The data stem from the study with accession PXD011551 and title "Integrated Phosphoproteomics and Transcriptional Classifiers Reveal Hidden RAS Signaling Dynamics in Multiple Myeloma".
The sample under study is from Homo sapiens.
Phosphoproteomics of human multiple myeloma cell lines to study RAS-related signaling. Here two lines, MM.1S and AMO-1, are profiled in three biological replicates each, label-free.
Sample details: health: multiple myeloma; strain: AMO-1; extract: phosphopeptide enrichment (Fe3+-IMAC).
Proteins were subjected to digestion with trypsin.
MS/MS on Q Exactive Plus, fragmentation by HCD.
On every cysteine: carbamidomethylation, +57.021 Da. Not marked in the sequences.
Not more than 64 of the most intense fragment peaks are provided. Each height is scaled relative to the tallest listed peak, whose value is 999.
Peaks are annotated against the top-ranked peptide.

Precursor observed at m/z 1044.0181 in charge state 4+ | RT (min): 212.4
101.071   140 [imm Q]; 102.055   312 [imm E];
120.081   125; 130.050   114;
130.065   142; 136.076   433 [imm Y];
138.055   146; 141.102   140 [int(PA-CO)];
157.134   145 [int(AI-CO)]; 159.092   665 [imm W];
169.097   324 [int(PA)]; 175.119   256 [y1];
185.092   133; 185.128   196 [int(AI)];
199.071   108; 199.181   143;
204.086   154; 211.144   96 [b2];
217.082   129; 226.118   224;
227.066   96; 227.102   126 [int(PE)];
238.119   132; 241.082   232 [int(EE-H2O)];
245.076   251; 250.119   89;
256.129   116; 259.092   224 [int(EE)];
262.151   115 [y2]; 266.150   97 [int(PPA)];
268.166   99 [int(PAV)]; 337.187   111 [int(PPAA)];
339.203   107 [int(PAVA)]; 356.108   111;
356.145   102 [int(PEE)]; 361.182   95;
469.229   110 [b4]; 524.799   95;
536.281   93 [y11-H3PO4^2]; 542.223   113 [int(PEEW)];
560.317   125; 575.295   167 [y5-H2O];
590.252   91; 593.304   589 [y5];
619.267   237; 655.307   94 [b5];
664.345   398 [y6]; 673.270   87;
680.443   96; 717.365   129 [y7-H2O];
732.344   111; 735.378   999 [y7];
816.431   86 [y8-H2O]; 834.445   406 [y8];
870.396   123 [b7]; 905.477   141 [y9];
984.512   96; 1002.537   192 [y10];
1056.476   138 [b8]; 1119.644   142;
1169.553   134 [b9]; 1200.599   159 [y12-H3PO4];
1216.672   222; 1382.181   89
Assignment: LPEEWSQWLGGSSWPGYVRPLPPAAIES[+79.9663]PAVAAPAYSR (85%); alternatively something unlisted (15%)
Modified residues: phosphorylation on S28
Monoisotopic mass: 4172.0197 Da
Precursor error: +5.6 ppm
Source protein: Heat shock protein beta-1 (HSPB1, P04792)
Position in protein: 38-75
Measured neutral mass: 4172.043 Da
Order not fixed by the main ion series: L1-P2, S6-Q7, G10-S28, P34-Y36